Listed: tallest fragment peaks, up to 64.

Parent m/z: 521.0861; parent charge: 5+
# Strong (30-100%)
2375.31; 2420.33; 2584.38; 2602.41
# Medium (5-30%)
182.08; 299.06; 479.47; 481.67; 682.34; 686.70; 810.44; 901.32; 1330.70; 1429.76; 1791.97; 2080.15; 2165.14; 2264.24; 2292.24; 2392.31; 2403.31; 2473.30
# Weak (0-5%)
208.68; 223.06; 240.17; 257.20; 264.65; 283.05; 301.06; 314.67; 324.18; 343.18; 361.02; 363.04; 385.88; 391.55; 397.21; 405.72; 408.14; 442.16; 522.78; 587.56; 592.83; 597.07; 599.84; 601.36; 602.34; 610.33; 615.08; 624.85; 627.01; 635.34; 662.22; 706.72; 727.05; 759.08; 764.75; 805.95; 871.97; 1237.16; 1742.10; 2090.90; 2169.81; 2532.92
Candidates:
1. KKCGKHQPHKVTQYKKGKDSLY, probable
Mods: none | Molecular formula: C116H189N35O31S | Monoisotopic mass: 2600.4009 Da | Mass error: -2.6 ppm | Intensity explained: 35% | Order taken from the database: C3-Q7, P8-H9, T12-K15, G17-L21
Peak assignments:
- 182.08: y(1)
- 240.17: b(2)-NH3
- 257.20: b(2)
- 264.65: b(5)-NH3^2+
- 343.18: b(3)-NH3
- 391.55: b(10)^3+
- 397.21: b(7)-NH3^2+
- 405.72: b(7)^2+
- 522.78: b(9)^2+
- 682.34: y(6)
- 810.44: b(7)
- 1237.16: y(21)^2+
- 1330.70: y(11)
- 1429.76: y(12)
- 1791.97: b(15)
- 2403.31: b(21)-NH3
- 2420.33: b(21)
- 2473.30: y(21)

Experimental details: Sample: Homo sapiens. Recorded for this sample: material: leukemic blasts; clinical group: acute myeloid leukemia; extract: MHC class I peptides. Undigested sample; no protease applied. The peptides were measured on Q Exactive HF.